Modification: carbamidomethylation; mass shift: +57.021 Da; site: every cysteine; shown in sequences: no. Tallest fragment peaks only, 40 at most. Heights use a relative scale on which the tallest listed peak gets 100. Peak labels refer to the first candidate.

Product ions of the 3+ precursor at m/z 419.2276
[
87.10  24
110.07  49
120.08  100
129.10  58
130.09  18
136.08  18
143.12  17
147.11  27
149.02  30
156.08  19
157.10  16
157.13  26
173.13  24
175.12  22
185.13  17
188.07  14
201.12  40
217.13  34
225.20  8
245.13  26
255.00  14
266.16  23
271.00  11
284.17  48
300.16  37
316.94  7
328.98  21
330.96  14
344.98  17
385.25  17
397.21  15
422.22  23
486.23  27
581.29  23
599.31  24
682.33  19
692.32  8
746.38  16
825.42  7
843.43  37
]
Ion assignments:
y1	147.11
y2	284.17
y4	486.23
y5	599.31
y6	746.38
y7	843.43
y7++	422.22
b2	185.13
b3	300.16
y1-H2O	129.10
y1-NH3	130.09
y2-H2O	266.16
y7-H2O	825.42
a2	157.13
int. LS-CO	173.13
int. LS	201.12
int. PF-CO	217.13
int. PF	245.13
int. ADIP	397.21
imm(H)	110.07
imm(F)	120.08
Peptide call: IADIPFLSDHK 99%
Elemental formula: C58H90N14O17; Explained intensity: 68%; Protein's organism: Glycine max; Precursor neutral mass: 1254.661 Da

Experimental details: Material from Glycine max was analysed. Experimental condition: material: leaf; setting: growth chamber, vermiculite; time: 28 days after planting. Enzymatic digestion was performed using trypsin. Acquisition was done on Q Exactive HF.